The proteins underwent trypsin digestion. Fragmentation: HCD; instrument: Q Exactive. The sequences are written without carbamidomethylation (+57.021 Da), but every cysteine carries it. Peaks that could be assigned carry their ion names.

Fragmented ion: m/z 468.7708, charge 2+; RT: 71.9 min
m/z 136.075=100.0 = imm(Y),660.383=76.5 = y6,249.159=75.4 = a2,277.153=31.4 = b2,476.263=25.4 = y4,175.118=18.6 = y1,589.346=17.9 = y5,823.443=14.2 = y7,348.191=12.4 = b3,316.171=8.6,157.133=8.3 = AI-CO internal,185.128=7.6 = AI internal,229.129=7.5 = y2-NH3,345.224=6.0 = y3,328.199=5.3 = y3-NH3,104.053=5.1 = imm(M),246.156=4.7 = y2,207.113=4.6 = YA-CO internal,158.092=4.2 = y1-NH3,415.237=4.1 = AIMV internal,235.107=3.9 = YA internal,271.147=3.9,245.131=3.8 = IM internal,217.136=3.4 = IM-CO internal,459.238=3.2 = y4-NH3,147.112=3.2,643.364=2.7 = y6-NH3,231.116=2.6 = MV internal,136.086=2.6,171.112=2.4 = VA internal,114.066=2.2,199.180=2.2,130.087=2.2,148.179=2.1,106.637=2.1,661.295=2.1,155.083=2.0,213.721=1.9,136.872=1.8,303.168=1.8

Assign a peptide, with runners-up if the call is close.
LYAIMVAR - 99%